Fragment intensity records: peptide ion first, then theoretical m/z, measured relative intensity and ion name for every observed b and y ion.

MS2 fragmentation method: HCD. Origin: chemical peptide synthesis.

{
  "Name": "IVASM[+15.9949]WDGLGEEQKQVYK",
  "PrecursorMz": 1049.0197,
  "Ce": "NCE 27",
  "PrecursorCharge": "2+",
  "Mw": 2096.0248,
  "ions": [[1787.86, 14, "b16"], [1688.79, 14, "b15"], [1579.78, 44, "y13"], [1393.70, 44, "y12"], [1278.67, 100, "y11"], [1221.65, 11, "y10"], [1108.56, 83, "y9"], [1051.54, 15, "y8"], [992.48, 12, "y17++"], [989.48, 14, "b9"], [975.97, 11, "b17++"], [942.94, 93, "y16++"], [922.50, 22, "y7"], [907.42, 46, "y15++"], [894.44, 17, "b16++"], [876.39, 14, "b8"], [863.91, 20, "y14++"], [844.90, 8, "b15++"], [819.37, 43, "b7"], [793.46, 18, "y6"], [790.39, 16, "y13++"], [704.34, 11, "b6"], [665.40, 16, "y5"], [537.30, 32, "y4"], [518.26, 19, "b5"], [409.24, 29, "y3"], [371.23, 13, "b4"], [310.18, 72, "y2"], [284.20, 18, "b3"], [213.16, 38, "b2"], [147.11, 15, "y1"]]
}

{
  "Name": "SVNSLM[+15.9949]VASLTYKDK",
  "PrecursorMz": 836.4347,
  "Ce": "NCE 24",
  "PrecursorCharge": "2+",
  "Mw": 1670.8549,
  "ions": [[1525.76, 7, "b14"], [1485.76, 11, "y13"], [1371.72, 20, "y12"], [1284.69, 9, "y11"], [1171.60, 58, "y10"], [1024.57, 41, "y9"], [925.50, 47, "y8"], [854.46, 26, "y7"], [767.43, 14, "y6"], [747.37, 11, "b7"], [743.38, 100, "y13++"], [686.36, 19, "y12++"], [654.35, 19, "y5"], [648.30, 11, "b6"], [553.30, 7, "y4"], [501.27, 8, "b5"], [390.23, 14, "y3"], [388.18, 11, "b4"], [301.15, 11, "b3"], [262.14, 14, "y2"], [187.11, 14, "b2"], [147.11, 15, "y1"]]
}

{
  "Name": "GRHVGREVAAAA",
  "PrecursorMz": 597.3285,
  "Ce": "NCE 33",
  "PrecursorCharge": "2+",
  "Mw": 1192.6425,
  "ions": [[980.53, 100, "y10"], [843.47, 26, "y9"], [744.40, 23, "y8"], [552.80, 46, "b11++"], [517.29, 21, "b10++"], [481.77, 22, "b9++"], [446.25, 18, "b8++"], [396.71, 44, "b7++"], [351.19, 13, "b3"], [332.19, 13, "b6++"], [214.13, 48, "b2"], [161.09, 45, "y2"]]
}

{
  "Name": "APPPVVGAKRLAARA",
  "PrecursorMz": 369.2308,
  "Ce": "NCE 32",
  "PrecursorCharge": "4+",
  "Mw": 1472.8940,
  "ions": [[1012.64, 1, "y10"], [913.57, 1, "y9"], [785.51, 1, "y7"], [657.42, 1, "y6"], [653.41, 5, "y13++"], [604.88, 100, "y12++"], [556.36, 36, "y11++"], [506.82, 61, "y10++"], [501.31, 4, "y5"], [468.29, 1, "y14+++"], [462.27, 3, "b5"], [457.29, 50, "y9++"], [435.94, 30, "y13+++"], [428.78, 5, "y8++"], [403.59, 25, "y12+++"], [393.26, 5, "y7++"], [388.23, 2, "y4"], [371.24, 1, "y11+++"], [363.20, 3, "b4"], [338.22, 1, "y10+++"], [329.21, 1, "y6++"], [317.19, 1, "y3"], [305.19, 2, "y9+++"], [286.19, 1, "y8+++"], [266.15, 2, "b3"], [246.16, 1, "y2"], [169.10, 11, "b2"]]
}

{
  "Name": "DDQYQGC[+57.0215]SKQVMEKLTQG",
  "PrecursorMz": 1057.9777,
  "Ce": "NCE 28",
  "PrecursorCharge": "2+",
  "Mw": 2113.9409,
  "ions": [[1465.71, 11, "y13"], [1440.59, 9, "b12"], [1309.55, 23, "b11"], [1210.48, 14, "b10"], [1020.46, 65, "b17++"], [1000.46, 23, "y17++"], [956.43, 63, "b16++"], [942.95, 39, "y16++"], [905.91, 100, "b15++"], [905.48, 16, "y8"], [878.92, 19, "y15++"], [849.37, 7, "b14++"], [806.41, 28, "y7"], [797.39, 15, "y14++"], [785.32, 6, "b13++"], [720.80, 6, "b12++"], [707.26, 10, "b6"], [675.37, 24, "y6"], [655.28, 7, "b11++"], [650.24, 10, "b5"], [546.32, 43, "y5"], [522.18, 36, "b4"], [418.23, 9, "y4"], [359.12, 63, "b3"], [305.15, 20, "y3"], [231.06, 8, "b2"], [204.10, 13, "y2"]]
}

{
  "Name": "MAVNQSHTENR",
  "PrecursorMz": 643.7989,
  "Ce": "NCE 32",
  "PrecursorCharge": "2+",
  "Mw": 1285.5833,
  "ions": [[985.44, 85, "y8"], [871.40, 42, "y7"], [743.34, 87, "y6"], [656.31, 44, "y5"], [578.28, 53, "y10++"], [542.76, 100, "y9++"], [519.25, 36, "y4"], [493.23, 70, "y8++"], [302.15, 32, "b3"], [289.16, 34, "y2"], [203.08, 100, "b2"], [175.12, 26, "y1"]]
}

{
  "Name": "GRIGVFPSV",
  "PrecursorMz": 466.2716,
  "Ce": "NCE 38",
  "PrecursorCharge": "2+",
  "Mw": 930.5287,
  "ions": [[814.46, 7, "b8"], [630.37, 100, "b6"], [483.30, 55, "b5"], [449.24, 2, "y4"], [384.24, 11, "b4"], [327.21, 2, "b3"], [302.17, 34, "y3"], [214.13, 9, "b2"], [205.12, 18, "y2"], [118.09, 19, "y1"]]
}

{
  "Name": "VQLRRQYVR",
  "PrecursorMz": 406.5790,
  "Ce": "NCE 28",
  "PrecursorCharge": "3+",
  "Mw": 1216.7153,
  "ions": [[565.31, 67, "y4"], [559.83, 46, "y8++"], [522.31, 78, "b8++"], [497.32, 12, "b4"], [495.80, 48, "y7++"], [472.77, 44, "b7++"], [439.26, 9, "y6++"], [437.25, 41, "y3"], [391.24, 32, "b6++"], [361.21, 51, "y5++"], [341.22, 3, "b3"], [327.21, 86, "b5++"], [274.19, 15, "y2"], [228.13, 76, "b2"], [175.12, 100, "y1"]]
}